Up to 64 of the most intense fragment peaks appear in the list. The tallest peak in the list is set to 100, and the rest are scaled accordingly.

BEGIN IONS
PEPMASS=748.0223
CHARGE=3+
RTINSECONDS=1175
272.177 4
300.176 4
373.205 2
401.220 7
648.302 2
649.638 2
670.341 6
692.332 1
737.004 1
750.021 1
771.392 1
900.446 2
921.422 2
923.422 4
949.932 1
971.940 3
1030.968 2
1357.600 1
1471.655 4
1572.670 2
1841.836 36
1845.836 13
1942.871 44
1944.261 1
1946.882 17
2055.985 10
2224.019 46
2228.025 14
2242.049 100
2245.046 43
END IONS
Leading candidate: WLTPEEEKAEEETPAEPEK
Est. probability: 90%
Modified residues: none
Elemental formula: C98H148N22O38
Calculated mass: 2241.0325 Da
Mass error: +5.6 ppm
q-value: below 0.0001
Observed mass: 2241.045 Da
Order not fixed by the main ion series: P4-E11, P14-E16, P17-K19
Fragment ions: 2242.049: parent+ | 1942.871: y17+ | 1841.836: y16+ | 2055.985: y18+ | 401.220: b3+ | 670.341: y6+ | 300.176: b2+ | 1471.655: b12+ | 272.177: a2+ | 971.940: y17++ | 900.446: y8+ | 921.422: y16++ | 648.302: y17+++ | 373.205: y3+ | 771.392: y7+

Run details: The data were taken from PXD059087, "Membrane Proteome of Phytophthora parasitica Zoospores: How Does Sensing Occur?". The specimen is from Phytophthora nicotianae. The study asks which membrane proteins of Phytophthora parasitica zoospores could mediate environmental sensing, and whether they are polarized between flagella and cell body. Flagella and cell bodies were separated by vortexing, enriched for membrane proteins, gel-fractionated into bands and analysed by label-free LC-MS/MS in four biological replicates per fraction. The sample: material: zoospore flagella membrane fraction; time: zoospore stage; medium: V8 liquid medium, then 2% water agar for 7 days, zoospores released in water; extract: membrane-enriched (Mem-PER), SDS-PAGE gel band in-gel tryptic digest. Protease: trypsin. What were the spectra measured on? timsTOF Pro.